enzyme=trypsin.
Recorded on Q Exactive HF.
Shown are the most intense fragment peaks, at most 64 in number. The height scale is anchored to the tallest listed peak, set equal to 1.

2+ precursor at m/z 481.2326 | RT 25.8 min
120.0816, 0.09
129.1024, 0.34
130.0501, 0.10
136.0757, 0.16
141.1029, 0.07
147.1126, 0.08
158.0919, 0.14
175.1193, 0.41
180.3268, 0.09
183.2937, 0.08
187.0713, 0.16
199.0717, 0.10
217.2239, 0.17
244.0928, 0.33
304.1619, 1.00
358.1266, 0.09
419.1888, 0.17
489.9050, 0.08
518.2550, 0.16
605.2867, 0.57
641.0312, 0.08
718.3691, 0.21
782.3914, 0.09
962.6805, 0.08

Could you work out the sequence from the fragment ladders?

The precursor has m/z 481.2326 and charge 2+, which gives a neutral mass of 960.451 Da.

We read the y series from the C-terminus, starting from water plus a proton (19.018):
y1 175.1193: +156.1015 = R
y2 304.1619: +129.0426 = E
y3 419.1888: +115.0269 = D
y4 518.2550: +99.0662 = V
y5 605.2867: +87.0317 = S
y6 718.3691: +113.0824 = L/I
Going from the last y ion to the whole peptide (MH+): 243.09 = a gap that fits D + Q, or E + N, or G + W (order open)

Sequence with mass gaps: <gap 243.09>LSVDER. I and L are not distinguished.

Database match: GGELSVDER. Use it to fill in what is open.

The gap of 243.09 is GGE, calculated 243.086.
Its calculated mass is 960.451 Da, and the precursor gives 960.451.

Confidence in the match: 99%
Annotation: y1-NH3 at 158.09 | y1 at 175.12 | internal GE at 187.07 | b3 at 244.09 | y2 at 304.16 | y3 at 419.19 | y4 at 518.26 | y5 at 605.29 | y6 at 718.37